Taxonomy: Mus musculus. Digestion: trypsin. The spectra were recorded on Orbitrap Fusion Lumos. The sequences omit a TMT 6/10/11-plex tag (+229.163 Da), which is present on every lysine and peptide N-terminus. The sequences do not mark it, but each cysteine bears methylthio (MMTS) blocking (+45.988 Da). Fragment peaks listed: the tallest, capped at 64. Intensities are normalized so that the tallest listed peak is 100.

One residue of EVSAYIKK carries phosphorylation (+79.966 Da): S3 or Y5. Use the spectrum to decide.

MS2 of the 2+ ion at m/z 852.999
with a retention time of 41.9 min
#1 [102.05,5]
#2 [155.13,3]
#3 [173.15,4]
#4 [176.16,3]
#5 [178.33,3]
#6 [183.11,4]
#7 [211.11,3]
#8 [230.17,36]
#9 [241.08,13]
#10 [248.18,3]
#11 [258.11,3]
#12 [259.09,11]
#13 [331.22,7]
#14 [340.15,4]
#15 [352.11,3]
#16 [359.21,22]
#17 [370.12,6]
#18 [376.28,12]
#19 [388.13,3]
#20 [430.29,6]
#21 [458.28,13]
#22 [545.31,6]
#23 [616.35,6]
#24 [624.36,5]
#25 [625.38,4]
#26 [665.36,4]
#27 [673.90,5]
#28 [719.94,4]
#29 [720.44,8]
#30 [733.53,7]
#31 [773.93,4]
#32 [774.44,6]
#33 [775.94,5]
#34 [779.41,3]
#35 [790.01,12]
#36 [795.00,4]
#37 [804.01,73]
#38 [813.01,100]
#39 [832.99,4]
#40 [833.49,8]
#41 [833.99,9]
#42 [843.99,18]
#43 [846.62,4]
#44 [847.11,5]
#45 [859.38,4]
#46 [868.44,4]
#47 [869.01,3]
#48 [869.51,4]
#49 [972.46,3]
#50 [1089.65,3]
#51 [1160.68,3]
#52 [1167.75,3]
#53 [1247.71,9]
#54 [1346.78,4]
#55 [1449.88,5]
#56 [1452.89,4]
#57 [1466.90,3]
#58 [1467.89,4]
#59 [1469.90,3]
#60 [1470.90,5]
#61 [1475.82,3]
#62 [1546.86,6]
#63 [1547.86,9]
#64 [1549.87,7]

The answer is Y5, corresponding to EVSAY[+79.9663]IKK. Compatible with b3 at 545.31, b4 at 616.35 and y5 at 1160.68: Y5. Not compatible: S3.

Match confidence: firm
Interpreted peaks: 376.28 is y1, 733.53 is y2, 846.62 is y3, 1089.65 is y4, 1160.68 is y5, 1247.71 is y6, 624.36 is y6 2+, 1346.78 is y7, 673.90 is y7 2+, 359.21 is b1, 458.28 is b2, 545.31 is b3, 616.35 is b4, 859.38 is b5, 972.46 is b6, 665.36 is b7 2+, 331.22 is a1, 430.29 is a2, 804.01 is parent-H3PO4 2+, 843.99 is parent-H2O 2+, 102.05 is immonium E, 230.17 is cleaved tag